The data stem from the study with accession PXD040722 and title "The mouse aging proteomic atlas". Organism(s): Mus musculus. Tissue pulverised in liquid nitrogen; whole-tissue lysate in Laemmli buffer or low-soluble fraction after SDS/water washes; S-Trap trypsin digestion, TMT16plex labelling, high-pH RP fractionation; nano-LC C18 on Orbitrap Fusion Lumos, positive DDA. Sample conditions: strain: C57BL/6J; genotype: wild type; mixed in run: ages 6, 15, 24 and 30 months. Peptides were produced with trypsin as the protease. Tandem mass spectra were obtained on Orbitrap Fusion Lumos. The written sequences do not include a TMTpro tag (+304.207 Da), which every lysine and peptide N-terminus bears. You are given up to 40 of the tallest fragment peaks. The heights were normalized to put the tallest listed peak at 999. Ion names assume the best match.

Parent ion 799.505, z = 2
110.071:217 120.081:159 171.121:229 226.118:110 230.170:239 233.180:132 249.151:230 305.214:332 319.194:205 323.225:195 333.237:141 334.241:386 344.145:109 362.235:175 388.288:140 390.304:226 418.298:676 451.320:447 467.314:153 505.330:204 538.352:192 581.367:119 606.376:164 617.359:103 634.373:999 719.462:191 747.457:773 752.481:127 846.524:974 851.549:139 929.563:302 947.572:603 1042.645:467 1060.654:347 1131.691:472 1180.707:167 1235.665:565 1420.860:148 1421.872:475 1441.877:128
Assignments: 634.373 -> b3+; 846.524 -> b5+; 747.457 -> b4+; 418.298 -> b1+; 947.572 -> b6+; 451.320 -> y1+; 305.214 -> tag ion; 929.563 -> b6-H2O+; 390.304 -> a1+; 505.330 -> b2+; 719.462 -> a4+; 1180.707 -> y8+; 606.376 -> a3+; 851.549 -> y5+; 752.481 -> y4+
Possible identities: {"ISELVTSLK": "possible, 45%", "ISEVLTSLK": "unlikely, 20%", "ISEVLTLSK": "unlikely, 10%", "another sequence or form": "unlikely, 25%"}
The peaks leave doubt about the order of one residue pair.
Observed mass: 1596.995 Da